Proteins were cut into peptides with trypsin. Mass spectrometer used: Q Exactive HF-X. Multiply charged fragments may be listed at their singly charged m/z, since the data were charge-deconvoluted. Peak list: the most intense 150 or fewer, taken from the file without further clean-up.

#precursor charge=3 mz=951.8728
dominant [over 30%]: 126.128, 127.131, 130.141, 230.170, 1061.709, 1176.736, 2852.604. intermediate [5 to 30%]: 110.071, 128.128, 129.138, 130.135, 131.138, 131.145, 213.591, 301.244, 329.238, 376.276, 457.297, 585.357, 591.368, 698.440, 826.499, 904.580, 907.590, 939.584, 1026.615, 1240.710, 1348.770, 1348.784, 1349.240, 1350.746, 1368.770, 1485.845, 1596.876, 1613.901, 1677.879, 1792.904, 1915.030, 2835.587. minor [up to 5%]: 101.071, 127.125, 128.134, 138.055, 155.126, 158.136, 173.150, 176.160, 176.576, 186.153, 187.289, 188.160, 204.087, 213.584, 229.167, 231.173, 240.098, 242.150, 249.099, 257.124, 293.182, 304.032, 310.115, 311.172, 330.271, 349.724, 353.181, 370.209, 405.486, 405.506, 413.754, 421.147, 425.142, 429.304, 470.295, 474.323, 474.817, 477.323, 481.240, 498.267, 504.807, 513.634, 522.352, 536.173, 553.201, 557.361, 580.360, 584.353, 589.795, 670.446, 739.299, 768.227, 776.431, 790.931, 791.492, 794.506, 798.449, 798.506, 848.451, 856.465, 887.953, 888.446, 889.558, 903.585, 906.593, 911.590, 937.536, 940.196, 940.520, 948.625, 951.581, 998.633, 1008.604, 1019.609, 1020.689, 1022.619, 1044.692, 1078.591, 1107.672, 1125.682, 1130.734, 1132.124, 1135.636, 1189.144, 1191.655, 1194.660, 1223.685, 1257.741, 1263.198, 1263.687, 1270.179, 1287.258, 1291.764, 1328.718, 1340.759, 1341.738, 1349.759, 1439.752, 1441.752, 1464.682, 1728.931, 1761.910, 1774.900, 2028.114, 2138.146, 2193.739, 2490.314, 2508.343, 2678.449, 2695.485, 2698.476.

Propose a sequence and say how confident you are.
- (tmt)-VQQLQISVDQHGDN(deam)LK(tmt)NTK(tmt) (99%)

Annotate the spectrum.
y1 at 376.276 | y2 at 477.323 | y3 at 591.368 | y4 at 948.625 | y4^2+ at 474.817 | y5 at 1061.709 | y6 at 1176.736 | y7 at 1291.764 | y8 at 1348.784 | y9 at 1485.845 | y10 at 1613.901 | y11 at 1728.931 | y13 at 1915.030 | y14 at 2028.114 | y15^2+ at 1078.591 | y18^2+ at 1263.198 | b1 at 329.238 | b2 at 457.297 | b3 at 585.357 | b4 at 698.440 | b5 at 826.499 | b6 at 939.584 | b7 at 1026.615 | b8 at 1125.682 | b9 at 1240.710 | b10 at 1368.770 | b13 at 1677.879 | b14 at 1792.904 | b16^2+ at 1132.124 | b17^2+ at 1189.144 | y5-NH3 at 1044.692 | y5-H2O^2+ at 522.352 | y6-NH3^2+ at 580.360 | y10-NH3 at 1596.876 | y10-H2O^2+ at 798.449 | y15-H2O at 2138.146 | y18-NH3 at 2508.343 | b7-H2O at 1008.604 | b8-H2O at 1107.672 | b9-NH3 at 1223.685 | b14-H2O at 1774.900 | b14-H2O^2+ at 887.953 | b14-NH3^2+ at 888.446 | a1 at 301.244 | a2 at 429.304 | a3 at 557.361 | a4 at 670.446 | a5 at 798.506 | a6 at 911.590 | internal-QL at 242.150 | internal-QQ at 257.124 | internal-HGD at 310.115 | internal-QQL at 370.209 | internal-HGDN(deam) at 425.142 | internal-QQLQ at 498.267 | imm Q at 101.071 | imm H at 110.071 | tag ion at 230.170 | tag reporter at 126.128 | tag reporter at 127.125 | tag reporter at 127.131 | tag reporter at 128.128 | tag reporter at 128.134 | tag reporter at 129.138 | tag reporter at 130.135 | tag reporter at 130.141 | tag reporter at 131.138 | tag reporter at 131.145 | tag ion iso1 at 231.173

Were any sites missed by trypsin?
Cleavage did not occur after K16; the total is 1.

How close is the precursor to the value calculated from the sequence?
The calculated value is m/z 951.8728, and the resulting error is 0.0 ppm.

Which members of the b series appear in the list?
b1, b2, b3, b4, b5, b6, b7, b8, b9, b10, b13, b14, b16 and b17.

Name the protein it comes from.
Keratin, type II cytoskeletal 4 (KRT4, P19013), residues 334 to 352.